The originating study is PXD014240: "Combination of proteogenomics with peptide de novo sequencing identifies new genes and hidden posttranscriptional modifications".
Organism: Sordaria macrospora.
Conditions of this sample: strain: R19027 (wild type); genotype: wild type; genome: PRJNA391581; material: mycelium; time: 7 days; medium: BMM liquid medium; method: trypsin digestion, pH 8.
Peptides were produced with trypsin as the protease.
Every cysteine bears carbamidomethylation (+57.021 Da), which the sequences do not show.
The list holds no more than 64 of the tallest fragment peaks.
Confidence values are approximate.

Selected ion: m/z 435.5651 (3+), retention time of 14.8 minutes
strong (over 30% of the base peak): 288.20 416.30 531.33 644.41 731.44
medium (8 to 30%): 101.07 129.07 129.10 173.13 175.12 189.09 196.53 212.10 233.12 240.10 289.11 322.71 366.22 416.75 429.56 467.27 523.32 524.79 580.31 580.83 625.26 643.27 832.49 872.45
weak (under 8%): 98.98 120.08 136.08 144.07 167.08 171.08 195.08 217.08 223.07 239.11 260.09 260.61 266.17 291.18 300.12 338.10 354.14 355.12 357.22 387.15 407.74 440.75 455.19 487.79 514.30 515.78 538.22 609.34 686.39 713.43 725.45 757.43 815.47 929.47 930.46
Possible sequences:
1. QQDTTSIDKLR (99%)
Mods: none
Theoretical neutral mass: 1303.6732 Da
Error: +0.2 ppm
Bonds covered: 9 of 10
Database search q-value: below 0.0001
Organism: Sordaria macrospora
Measured neutral mass: 1303.673 Da
Assignments: 531.33: y4, 288.20: y2, 731.44: y6, 416.30: y3, 644.41: y5, 175.12: y1, 366.22: y6++, 240.10: b2-NH3, 416.75: y7++, 832.49: y7, 524.79: y9++, 643.27: b6-H2O, 429.56: prec-H2O+++, 189.09: int. TS, 467.27: y8++, 101.07: a1, 322.71: y5++, 580.31: y10-NH3++, 266.17: y4++, 217.08: int. DT, 239.11: b2-H2O, 713.43: y6-H2O, 455.19: b4-H2O, 355.12: b3-NH3, 514.30: y4-NH3, 171.08: int. TS-H2O, 357.22: y6-H2O++, 354.14: b3-H2O, 515.78: y9-H2O++, 407.74: y7-H2O++